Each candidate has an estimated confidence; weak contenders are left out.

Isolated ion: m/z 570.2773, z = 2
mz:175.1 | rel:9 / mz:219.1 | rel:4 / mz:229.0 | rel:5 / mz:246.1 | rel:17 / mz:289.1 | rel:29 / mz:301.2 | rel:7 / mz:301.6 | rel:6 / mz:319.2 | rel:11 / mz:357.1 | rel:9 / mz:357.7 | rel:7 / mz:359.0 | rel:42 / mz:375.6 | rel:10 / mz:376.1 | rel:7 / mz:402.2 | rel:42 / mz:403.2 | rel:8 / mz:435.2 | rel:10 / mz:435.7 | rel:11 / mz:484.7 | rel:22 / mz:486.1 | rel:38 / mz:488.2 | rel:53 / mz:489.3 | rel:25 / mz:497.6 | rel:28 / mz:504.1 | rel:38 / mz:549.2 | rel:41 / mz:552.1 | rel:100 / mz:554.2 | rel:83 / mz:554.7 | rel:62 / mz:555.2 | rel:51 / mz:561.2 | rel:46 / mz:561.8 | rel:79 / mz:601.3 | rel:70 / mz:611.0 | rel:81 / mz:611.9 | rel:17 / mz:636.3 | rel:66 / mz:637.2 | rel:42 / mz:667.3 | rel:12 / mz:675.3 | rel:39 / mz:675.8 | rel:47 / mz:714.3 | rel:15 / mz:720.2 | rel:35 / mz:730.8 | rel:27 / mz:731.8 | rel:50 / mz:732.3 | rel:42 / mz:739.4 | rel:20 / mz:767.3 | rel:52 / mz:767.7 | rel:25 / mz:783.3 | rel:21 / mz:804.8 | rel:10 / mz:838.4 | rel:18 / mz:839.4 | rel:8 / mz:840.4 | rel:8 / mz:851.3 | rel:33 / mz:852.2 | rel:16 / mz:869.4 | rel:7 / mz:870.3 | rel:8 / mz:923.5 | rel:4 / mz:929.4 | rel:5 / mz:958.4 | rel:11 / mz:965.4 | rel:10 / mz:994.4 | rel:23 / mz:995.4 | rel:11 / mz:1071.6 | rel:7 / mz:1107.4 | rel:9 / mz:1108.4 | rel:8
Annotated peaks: y1 175.1; y2 289.1; y3 402.2; y4 549.2; y5 636.3; y6 783.3; y7 870.3; y7++ 435.7; b4 357.1; b5 504.1; b8 851.3; b9 965.4; b5-H2O 486.1; b7-H2O 720.2; parent-H2O++ 561.2; y3 isotope 403.2; b8 isotope 852.2
ID: (pyro)-QASSFSFLNR
Reliability: 99%
Molecular formula: C51H74N14O16
Theoretical neutral mass: 1138.5407 Da
Intensity explained: 26%
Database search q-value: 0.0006
Source protein: Nucleoporin NUP2 (NUP2, P32499)
Order not shown by the fragments: Q1-S3

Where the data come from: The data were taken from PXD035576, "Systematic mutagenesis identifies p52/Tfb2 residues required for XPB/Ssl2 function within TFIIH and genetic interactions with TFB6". Species: Saccharomyces cerevisiae. Experimental condition: material: Rad3-protein A immunoprecipitate (TFIIH) from whole-cell extract; medium: CSM minus leucine; extract: IgG pull-down, TEV elution, trypsin digest. Digestion protease: trypsin. Instrument = Orbitrap Eclipse. Expect fragment mass errors of up to 0.5 m/z.